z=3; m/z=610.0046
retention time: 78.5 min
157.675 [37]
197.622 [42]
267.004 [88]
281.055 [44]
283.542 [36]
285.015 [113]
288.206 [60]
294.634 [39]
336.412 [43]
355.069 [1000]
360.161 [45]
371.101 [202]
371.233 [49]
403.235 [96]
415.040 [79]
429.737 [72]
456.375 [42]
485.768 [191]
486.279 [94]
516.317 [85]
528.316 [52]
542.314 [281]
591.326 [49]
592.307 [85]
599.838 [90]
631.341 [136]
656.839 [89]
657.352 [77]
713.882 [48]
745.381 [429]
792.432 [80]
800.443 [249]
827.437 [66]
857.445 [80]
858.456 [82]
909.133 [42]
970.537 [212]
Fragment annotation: y6 745.38; b9(2+) 542.31; y13(2+) 800.44; b8 970.54; b8(2+) 485.77; y5 631.34; y3 403.24; y8(2+) 486.28; b11(2+) 656.84; y4 516.32; y7 858.46; b7 857.45; y7(2+) 429.74; b14(2+) 827.44; y2 288.21; y10-H2O(2+) 591.33
Suggested sequence: DIFRPLDILNDLDLR
Reliability: 99%
Mods: none | Precursor error: +1.6 ppm | Bond coverage: 9 of 14 | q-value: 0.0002 | Protein: Leucine-rich repeat LGI family member 3 (LGI3, Q8N145) | Position in protein: 154-168 | Neutral mass: 1826.992 Da

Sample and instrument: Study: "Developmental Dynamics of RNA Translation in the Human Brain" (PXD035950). This sample is of Homo sapiens origin. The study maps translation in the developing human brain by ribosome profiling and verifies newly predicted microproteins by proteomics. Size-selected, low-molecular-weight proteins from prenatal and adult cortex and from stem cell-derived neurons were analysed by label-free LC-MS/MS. Conditions of this sample: material: cerebral cortex; time: adult. Proteolytic enzyme: trypsin. For these measurements the instrument was LTQ Orbitrap Velos and fragmentation was done by CID.